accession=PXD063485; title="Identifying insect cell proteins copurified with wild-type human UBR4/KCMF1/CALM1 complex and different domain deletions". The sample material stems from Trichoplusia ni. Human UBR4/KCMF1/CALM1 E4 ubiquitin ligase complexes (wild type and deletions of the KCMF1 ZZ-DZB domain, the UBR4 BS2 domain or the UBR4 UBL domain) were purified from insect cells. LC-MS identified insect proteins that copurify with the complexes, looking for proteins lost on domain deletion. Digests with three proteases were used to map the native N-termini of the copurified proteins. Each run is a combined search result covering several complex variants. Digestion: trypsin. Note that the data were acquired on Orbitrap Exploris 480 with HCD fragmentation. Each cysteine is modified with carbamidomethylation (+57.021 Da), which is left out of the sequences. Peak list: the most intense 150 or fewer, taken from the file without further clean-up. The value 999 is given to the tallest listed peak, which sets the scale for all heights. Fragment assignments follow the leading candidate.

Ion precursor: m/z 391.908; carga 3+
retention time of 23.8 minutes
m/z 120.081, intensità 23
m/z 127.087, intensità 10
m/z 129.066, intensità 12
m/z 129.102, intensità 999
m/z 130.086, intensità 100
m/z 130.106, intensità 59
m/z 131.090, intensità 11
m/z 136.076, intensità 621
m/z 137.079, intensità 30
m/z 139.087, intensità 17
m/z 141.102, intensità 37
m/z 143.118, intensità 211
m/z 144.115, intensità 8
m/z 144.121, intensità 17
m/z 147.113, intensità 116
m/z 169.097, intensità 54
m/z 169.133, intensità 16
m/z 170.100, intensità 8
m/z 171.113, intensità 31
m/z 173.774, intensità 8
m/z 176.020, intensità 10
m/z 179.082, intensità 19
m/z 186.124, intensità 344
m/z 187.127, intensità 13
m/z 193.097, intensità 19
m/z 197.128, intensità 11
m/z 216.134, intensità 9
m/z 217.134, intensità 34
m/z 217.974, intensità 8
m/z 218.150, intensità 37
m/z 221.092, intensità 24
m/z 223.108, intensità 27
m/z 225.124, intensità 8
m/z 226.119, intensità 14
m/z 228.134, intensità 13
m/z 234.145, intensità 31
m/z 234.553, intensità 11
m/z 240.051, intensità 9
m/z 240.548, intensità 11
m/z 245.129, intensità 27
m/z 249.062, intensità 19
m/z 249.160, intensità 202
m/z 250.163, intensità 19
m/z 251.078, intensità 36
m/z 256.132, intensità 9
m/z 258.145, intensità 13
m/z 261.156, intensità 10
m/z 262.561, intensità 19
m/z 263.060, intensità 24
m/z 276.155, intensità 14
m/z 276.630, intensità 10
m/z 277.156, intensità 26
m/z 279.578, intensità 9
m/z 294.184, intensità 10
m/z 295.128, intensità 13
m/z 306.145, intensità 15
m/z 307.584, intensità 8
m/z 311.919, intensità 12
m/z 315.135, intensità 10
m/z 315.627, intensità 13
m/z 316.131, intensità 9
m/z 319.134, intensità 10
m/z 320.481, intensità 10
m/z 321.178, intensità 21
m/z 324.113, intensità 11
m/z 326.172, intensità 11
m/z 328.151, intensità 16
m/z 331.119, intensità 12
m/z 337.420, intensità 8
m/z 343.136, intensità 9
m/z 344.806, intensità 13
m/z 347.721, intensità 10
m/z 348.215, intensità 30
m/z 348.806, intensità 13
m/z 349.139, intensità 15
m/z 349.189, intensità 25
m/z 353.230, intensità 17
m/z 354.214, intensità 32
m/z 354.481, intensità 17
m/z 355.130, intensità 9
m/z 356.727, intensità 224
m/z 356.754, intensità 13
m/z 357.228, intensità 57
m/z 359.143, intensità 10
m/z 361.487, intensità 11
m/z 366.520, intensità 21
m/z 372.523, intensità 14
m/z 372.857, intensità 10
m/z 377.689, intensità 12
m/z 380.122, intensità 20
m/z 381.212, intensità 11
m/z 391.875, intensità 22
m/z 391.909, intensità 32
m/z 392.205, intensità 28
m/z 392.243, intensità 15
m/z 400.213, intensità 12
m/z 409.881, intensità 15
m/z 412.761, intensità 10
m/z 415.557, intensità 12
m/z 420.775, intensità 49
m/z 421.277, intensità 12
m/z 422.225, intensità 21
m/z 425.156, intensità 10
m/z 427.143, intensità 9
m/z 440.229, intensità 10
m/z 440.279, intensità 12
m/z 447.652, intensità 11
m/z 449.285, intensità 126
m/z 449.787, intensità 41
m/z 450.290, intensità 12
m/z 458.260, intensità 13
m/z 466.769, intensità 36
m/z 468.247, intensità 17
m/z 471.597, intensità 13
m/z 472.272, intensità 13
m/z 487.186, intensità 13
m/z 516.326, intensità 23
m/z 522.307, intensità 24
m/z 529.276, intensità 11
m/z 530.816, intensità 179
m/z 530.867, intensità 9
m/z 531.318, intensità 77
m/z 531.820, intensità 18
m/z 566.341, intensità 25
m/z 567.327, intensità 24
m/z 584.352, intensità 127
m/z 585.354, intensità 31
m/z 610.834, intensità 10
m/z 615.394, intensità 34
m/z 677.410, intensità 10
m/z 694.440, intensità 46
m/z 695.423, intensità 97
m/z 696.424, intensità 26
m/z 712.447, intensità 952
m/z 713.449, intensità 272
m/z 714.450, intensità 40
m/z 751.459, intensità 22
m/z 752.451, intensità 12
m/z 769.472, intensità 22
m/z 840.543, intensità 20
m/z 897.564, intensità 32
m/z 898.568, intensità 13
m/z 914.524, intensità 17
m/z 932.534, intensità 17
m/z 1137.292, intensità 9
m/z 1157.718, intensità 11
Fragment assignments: 147.113 y(1) | 261.156 y(2) | 516.326 y(4) | 615.394 y(5) | 712.447 y(6) | 356.727 y(6)++ | 840.543 y(7) | 420.775 y(7)++ | 897.564 y(8) | 449.285 y(8)++ | 530.816 y(9)++ | 354.214 y(9)+++ | 277.156 b(2) | 129.102 y(1)-H2O | 130.086 y(1)-NH3 | 695.423 y(6)-NH3 | 348.215 y(6)-NH3++ | 522.307 y(9)-NH3++ | 249.160 a(2) | 391.909 precursor+++ | 169.133 int. PV-CO | 186.124 int. GK | 193.097 int. YG-CO | 197.128 int. PV | 221.092 int. YG | 349.189 int. YGK | 353.230 int. PVR | 566.341 int. PVRVN | 136.076 immonium Y | 130.106 y(1)-H2O isotope | 131.090 y(1)-NH3 isotope | 137.079 immonium Y isotope | 187.127 int. GK isotope | 250.163 a(2) isotope | 357.228 y(6)++ isotope | 392.243 precursor+++ isotope | 421.277 y(7)++ isotope | 449.787 y(8)++ isotope | 450.290 y(8)++ 2nd isotope | 531.318 y(9)++ isotope | 531.820 y(9)++ 2nd isotope | 696.424 y(6)-NH3 isotope | 713.449 y(6) isotope | 714.450 y(6) 2nd isotope | 898.568 y(8) isotope
Putative peptide: LYGKPVRVNK (confidence 99%)
PTMs: none
Molecular formula: C54H92N16O13
Calculated monoisotopic mass: 1172.7030 Da
Explained intensity: 73%
Bond coverage: 8 of 9
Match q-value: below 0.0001
Source protein: Splicing factor 3B subunit 4 (LOC113498956, A0A7E5W3E7)
Protein positions: 79-88
Organism: Trichoplusia ni
Order not shown by the fragments: R7-V8